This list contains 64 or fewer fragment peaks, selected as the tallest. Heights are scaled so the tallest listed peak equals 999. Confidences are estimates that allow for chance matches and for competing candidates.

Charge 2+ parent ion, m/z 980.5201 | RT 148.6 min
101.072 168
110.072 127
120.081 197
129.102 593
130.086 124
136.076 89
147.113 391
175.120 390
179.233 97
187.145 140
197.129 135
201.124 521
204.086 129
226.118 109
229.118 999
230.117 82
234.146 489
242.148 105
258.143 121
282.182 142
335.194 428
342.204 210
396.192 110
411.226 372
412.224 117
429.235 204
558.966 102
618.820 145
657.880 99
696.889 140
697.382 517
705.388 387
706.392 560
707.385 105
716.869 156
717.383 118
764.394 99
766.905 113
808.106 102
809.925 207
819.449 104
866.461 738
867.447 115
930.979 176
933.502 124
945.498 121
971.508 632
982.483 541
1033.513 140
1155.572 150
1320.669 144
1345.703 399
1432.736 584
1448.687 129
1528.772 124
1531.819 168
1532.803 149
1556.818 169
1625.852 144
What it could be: {"VELSVSGQNLLDRDVTSK": 0.99}
Precursor mass error: -0.8 ppm
Taxon: Homo sapiens
Residues whose order the peaks leave open: G7-L10, L11-D12, D14-V15
Marked peaks: y1 = 147.113, y2 = 234.146, y3 = 335.194, y6 = 705.388, y8 = 933.502, y12 = 1345.703, y13 = 1432.736, y13(2+) = 716.869, y14 = 1531.819, y15(2+) = 809.925, y16(2+) = 866.461, y17(2+) = 930.979, b2 = 229.118, b3 = 342.204, b4 = 429.235, b13(2+) = 706.392, b15 = 1625.852, y1-18 = 129.102, y1-17 = 130.086, b4-18 = 411.226, b13-18(2+) = 697.382, a2 = 201.124, precursor-18(2+) = 971.508, immonium Q = 101.072

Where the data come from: Sample: Homo sapiens. Recorded for this sample: material: cell line; strain: SKOV3IP1. The enzyme used for digestion was trypsin. Peptide fragmentation: HCD.